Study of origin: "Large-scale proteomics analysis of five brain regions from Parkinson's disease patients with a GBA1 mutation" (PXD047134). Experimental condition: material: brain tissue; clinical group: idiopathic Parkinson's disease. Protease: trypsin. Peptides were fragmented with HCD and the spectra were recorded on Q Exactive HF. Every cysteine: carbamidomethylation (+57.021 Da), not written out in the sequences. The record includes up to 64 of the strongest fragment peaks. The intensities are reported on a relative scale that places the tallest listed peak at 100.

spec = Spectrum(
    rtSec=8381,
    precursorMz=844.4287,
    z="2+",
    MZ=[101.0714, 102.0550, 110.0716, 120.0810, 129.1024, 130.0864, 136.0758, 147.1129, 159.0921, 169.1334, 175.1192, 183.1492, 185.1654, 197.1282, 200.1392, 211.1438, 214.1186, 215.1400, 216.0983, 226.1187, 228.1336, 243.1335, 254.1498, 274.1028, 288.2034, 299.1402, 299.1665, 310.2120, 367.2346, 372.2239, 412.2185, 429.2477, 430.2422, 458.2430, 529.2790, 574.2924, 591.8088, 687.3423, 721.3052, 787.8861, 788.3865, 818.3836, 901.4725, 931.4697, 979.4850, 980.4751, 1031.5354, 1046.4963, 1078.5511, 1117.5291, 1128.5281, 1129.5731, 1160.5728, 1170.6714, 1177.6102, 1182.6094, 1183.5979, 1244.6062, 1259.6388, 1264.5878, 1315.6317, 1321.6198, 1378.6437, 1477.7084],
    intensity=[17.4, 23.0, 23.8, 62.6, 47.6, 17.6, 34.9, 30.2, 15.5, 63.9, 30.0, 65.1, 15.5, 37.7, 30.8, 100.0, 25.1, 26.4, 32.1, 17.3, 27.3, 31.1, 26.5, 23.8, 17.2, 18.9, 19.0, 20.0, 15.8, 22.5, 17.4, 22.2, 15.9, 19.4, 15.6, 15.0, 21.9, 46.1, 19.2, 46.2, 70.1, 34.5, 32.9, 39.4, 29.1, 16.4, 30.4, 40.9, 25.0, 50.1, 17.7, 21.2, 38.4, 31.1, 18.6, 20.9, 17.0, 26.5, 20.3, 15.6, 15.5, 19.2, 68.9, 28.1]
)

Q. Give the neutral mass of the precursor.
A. Subtract 1.00728 from the m/z and multiply the result by 2: 1686.843 Da.

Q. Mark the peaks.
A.
mz,ion
211.1438,b(2)
788.3865,y(16)++ iso1
1378.6437,y(14)
183.1492,a(2)
169.1334,int. PV-CO
120.0810,imm. F
1117.5291,y(11)
129.1024,y(1)-H2O
787.8861,y(16)++
687.3423,y(7)
1046.4963,y(10)
931.4697,y(9)
197.1282,int. PV
818.3836,y(8)
147.1129,y(1)
1477.7084,y(15)
254.1498,int. PVG
214.1186,int. VGG
372.2239,y(3)
429.2477,y(4)
310.2120,b(3)
458.2430,int. PVGGF
1321.6198,y(13)
130.0864,y(1)-NH3
101.0714,imm. Q
412.2185,y(4)-NH3
226.1187,int. PQ
367.2346,b(4)
529.2790,int. PVGGFA
1264.5878,y(12)

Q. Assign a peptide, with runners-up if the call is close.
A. LPVGGFADLMGSNGPQK (0.99)

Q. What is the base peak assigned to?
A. m/z: 211.1438 | Ion: b(2) | Description: the first 2 residues (LP), charge 1+

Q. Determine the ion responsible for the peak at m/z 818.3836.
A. Assignment for m/z 818.3836: y(8), i.e. the last 8 residues (MGSNGPQK), charge 1+.

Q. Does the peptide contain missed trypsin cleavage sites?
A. None were missed.

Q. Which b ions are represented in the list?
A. b2, b3 and b4.